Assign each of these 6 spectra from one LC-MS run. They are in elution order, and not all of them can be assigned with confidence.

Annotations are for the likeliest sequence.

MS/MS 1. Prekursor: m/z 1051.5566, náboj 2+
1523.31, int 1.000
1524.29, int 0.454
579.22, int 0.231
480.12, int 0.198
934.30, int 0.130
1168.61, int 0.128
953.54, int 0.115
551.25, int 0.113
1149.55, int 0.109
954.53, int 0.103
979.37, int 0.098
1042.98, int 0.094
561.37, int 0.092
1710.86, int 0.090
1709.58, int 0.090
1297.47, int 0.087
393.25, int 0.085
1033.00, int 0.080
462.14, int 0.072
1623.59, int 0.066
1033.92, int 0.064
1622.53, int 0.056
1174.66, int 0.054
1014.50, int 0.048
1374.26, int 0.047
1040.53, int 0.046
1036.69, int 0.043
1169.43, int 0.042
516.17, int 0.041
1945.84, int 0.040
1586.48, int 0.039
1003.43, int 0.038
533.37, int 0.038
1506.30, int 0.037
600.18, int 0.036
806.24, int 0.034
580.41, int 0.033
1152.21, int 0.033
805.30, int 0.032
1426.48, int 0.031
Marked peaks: 1523.31 y15 | 1524.29 y15 13C | 579.22 b3 | 480.12 b2 | 934.30 b6 | 1168.61 y12 | 953.54 y10 | 551.25 a3 | 1149.55 b8 | 561.37 b3-H2O | 1709.58 y17 | 1297.47 y13 | 393.25 b1 | 462.14 b2-H2O | 1623.59 y16 13C | 1622.53 y16 | 1040.53 y11 | 1169.43 y12 13C | 516.17 y5 | 1586.48 b13 | 580.41 b3 13C | 805.30 b5 | 1426.48 y14
Assignment: [TMT6plex]-YSVPEEQSPGALVGNVAR
Probability: 99%
Precursor error: -1.0 ppm
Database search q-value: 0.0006
Order not fixed by the main ion series: P9-V13, G14-R18

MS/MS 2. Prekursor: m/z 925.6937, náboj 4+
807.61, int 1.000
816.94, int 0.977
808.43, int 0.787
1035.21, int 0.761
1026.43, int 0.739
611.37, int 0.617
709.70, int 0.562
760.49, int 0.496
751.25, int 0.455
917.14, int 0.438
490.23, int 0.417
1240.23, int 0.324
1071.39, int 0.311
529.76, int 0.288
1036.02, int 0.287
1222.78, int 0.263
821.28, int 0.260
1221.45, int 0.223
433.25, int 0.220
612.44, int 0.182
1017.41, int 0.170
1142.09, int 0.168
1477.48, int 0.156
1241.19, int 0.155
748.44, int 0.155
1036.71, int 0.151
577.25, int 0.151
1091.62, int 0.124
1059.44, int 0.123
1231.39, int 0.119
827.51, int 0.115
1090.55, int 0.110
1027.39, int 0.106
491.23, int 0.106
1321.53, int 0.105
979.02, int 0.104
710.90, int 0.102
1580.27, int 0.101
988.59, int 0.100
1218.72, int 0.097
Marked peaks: 1035.21 y25 2+ | 611.37 b7 2+ | 709.70 b9 2+ | 490.23 y3 | 1240.23 y29 2+ | 529.76 b6 2+ | 1221.45 b7 | 433.25 y2 | 1142.09 y27 2+ | 748.44 y7 | 577.25 y4 | 1091.62 y26 2+ | 491.23 y3 13C | 1321.53 y30 2+ | 988.59 y11-H2O | 1218.72 b21 2+
Assignment: [TMT6plex]-HFTEQWYPVTLPTGSGGSGGM[Oxidation]GSGGGGGSGGGSGGK[TMT6plex]
Probability: 90%
Precursor error: +0.9 ppm
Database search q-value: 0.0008
Order not fixed by the main ion series: H1-W6, P8-V9, P12-M21, G22-S29, G35-K36

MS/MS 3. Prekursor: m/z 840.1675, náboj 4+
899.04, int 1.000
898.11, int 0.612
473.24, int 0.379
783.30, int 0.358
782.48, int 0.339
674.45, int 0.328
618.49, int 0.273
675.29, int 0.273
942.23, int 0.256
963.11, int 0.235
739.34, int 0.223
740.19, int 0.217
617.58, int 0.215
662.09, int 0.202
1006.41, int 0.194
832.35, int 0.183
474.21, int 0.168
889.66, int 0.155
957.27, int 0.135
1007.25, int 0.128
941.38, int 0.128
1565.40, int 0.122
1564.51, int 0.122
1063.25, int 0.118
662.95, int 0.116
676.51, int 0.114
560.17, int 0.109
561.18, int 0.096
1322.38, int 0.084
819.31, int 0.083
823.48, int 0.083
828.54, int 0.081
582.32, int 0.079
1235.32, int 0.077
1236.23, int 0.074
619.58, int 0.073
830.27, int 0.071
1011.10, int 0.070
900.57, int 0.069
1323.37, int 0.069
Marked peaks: 898.11 y15 2+ | 473.24 y2 | 782.48 b12 2+ | 674.45 b10 2+ | 1006.41 y17 2+ | 941.38 y16 2+ | 560.17 y3 or y8 2+ | 582.32 b8 2+ | 830.27 y5-H2O
Assignment: [TMT6plex]-TPQSLEMM[Oxidation]AIESPPPSEPAAAEC[Carbamidomethyl]QSPK[TMT6plex]
Probability: 30%
Other contenders: [TMT6plex]-TPQSLEM[Oxidation]MAIESPPPSEPAAAEC[Carbamidomethyl]QSPK[TMT6plex] - 25%; something else - 45%

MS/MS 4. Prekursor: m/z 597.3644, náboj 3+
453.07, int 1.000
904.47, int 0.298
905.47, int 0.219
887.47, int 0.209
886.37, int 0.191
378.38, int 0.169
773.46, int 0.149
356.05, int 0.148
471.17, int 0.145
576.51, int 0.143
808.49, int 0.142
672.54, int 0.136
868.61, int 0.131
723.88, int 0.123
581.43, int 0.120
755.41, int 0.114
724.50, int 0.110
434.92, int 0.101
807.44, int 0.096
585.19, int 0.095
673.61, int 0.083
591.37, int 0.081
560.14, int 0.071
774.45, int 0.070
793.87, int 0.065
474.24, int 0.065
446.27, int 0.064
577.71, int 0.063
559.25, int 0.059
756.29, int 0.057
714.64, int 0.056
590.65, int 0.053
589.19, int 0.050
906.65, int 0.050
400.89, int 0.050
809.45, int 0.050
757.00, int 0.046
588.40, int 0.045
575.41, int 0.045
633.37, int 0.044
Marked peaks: 453.07 y8 2+ | 904.47 y8 | 905.47 y8 13C | 887.47 y8-NH3 | 773.46 b5 | 808.49 b13 2+ | 755.41 b5-H2O | 807.44 y7 | 591.37 parent-H2O 3+ | 774.45 b5 13C | 474.24 y4 | 446.27 b2 | 559.25 b3 | 756.29 b5-H2O 13C
Assignment: [TMT6plex]-TDLITLPPHVTVVR
Probability: 99%
Precursor error: +2.7 ppm
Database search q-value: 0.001
Order not fixed by the main ion series: T1-D2, I4-T5, P8-V10, T11-V13

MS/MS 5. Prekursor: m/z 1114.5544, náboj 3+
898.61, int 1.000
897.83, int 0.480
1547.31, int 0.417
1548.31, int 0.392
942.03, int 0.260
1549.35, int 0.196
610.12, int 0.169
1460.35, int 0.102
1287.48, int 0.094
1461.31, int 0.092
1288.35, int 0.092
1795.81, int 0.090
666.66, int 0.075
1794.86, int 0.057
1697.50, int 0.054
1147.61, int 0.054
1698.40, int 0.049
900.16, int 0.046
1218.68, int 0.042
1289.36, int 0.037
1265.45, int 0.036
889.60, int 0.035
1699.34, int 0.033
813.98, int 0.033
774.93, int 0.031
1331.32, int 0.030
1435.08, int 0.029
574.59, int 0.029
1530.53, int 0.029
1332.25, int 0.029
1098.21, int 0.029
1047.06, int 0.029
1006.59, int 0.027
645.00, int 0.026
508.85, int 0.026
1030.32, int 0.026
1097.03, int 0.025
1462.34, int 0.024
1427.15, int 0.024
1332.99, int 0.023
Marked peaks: 897.83 y15 2+ | 1547.31 b12 | 1548.31 b12 13C | 610.12 b9 2+ | 1460.35 b11 | 1287.48 y10 | 1461.31 b11 13C | 1288.35 y10 13C | 1794.86 y15 | 1697.50 y14 | 1698.40 y14 13C | 1218.68 b9 | 813.98 b13-H2O 2+ | 1435.08 b25 2+ | 1530.53 b12-NH3 | 1098.21 y19 2+ | 1030.32 y7-H2O
Assignment: [TMT6plex]-TPQSLEMMAIESPPPSEPAAAEC[Carbamidomethyl]QSPK[TMT6plex]
Probability: 90%
Precursor error: +0.6 ppm
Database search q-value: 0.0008
Order not fixed by the main ion series: T1-M8, I10-E11, P14-E17, P18-S25, P26-K27

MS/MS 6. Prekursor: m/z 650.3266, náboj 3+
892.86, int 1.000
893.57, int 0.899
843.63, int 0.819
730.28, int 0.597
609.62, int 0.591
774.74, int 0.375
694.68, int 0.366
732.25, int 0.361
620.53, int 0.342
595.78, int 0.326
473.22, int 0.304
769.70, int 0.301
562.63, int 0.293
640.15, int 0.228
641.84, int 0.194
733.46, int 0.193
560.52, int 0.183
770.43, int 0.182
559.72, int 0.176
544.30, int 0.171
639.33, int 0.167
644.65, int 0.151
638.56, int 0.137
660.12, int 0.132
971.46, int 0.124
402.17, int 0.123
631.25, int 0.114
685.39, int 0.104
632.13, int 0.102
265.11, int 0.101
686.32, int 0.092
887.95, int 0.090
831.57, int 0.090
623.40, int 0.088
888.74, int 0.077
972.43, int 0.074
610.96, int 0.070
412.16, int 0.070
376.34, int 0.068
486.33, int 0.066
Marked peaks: 609.62 b9 2+ | 774.74 b13 2+ | 732.25 y7 | 473.22 y4 | 559.72 b8 2+ | 544.30 y5 | 639.33 y12-H2O 2+ | 644.65 parent-H2O 3+ | 660.12 b10 2+ | 971.46 b7 | 402.17 y3 | 631.25 y6 | 887.95 b15 2+ | 831.57 y8 or b14 2+ | 972.43 b7 13C | 486.33 b7 2+
Assignment: [TMT6plex]-DDPPAMDFVTSAANLR
Probability: 90%
Precursor error: +0.8 ppm
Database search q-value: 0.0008
Order not fixed by the main ion series: D1-D7, N14-L15

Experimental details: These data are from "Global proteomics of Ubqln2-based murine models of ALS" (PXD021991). Species in the dataset: Homo sapiens and Mus musculus. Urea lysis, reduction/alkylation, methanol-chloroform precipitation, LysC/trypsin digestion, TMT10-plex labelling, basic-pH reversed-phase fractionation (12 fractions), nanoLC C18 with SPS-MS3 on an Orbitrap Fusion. Sample conditions: material: hippocampus; tmt channels: Ubqln2 knockout and wild type littermates mixed; method: TMT10-plex SPS-MS3, Orbitrap Fusion; fraction: 1. Digested with trypsin. Fragmentation: CID. MS2 resolution: low (0.5 m/z tolerance).